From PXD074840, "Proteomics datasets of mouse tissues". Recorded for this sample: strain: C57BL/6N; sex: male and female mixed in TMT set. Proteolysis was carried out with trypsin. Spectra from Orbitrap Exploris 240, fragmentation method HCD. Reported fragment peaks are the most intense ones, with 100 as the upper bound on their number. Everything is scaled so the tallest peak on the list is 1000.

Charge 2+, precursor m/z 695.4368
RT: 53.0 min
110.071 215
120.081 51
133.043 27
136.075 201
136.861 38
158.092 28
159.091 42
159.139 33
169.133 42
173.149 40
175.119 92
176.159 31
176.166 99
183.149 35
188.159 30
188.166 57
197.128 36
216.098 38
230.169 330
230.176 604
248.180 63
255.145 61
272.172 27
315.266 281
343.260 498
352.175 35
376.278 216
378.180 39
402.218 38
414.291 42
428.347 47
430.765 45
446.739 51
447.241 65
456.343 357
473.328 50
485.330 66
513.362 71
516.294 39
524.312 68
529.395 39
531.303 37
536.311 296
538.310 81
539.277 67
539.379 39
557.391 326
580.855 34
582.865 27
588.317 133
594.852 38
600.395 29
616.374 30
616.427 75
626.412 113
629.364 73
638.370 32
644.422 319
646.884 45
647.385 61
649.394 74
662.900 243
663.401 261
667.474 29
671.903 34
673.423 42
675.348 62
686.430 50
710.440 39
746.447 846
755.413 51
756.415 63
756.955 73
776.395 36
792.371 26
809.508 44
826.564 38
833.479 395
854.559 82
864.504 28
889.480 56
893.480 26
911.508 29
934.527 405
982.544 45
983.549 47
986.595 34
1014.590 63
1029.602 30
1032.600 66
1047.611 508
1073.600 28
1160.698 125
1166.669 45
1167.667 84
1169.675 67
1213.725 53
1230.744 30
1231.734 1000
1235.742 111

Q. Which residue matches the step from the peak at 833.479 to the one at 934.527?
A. The spacing comes out at 101.048. That corresponds to threonine (T), residue mass 101.048.

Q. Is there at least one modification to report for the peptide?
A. Yes. What should be reported: a TMT 6/10/11-plex tag on the N-terminus, carbamidomethylation on C7 and a TMT 6/10/11-plex tag on K8.

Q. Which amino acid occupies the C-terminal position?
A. K (lysine).

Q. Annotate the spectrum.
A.
376.278 y(1) +K[+229.1629]
536.311 y(2) +C[+57.0215]
649.394 y(3) +L
746.447 y(4) +P
833.479 y(5) +S
934.527 y(6) +T
1047.611 y(7) +L
524.312 y(7)^2
343.260 b(1) +[+229.1629]-I
456.343 b(2) +L
557.391 b(3) +T
644.422 b(4) +S
854.559 b(6) +PL
1014.590 b(7) +C[+57.0215]
1029.602 y(7)-18
539.379 b(3)-18
626.412 b(4)-18
428.347 a(2)
529.395 a(3)
616.427 a(4)
826.564 a(6)
986.595 a(7)
686.430 prec-18^2
133.043 C(cam) immonium
230.169 tag ion

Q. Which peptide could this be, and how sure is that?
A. [+229.1629]-ILTSPLC[+57.0215]K[+229.1629]
Assignment confidence: fairly confident, 90%

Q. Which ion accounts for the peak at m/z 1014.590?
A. For m/z 1014.590, the assignment is b(7): the first 7 residues (ILTSPLC), charge 1+.

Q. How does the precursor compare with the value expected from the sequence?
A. m/z (calc) = 695.4306; error = +8.9 ppm.

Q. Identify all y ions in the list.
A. y1, y2, y3, y4, y5, y6 and y7.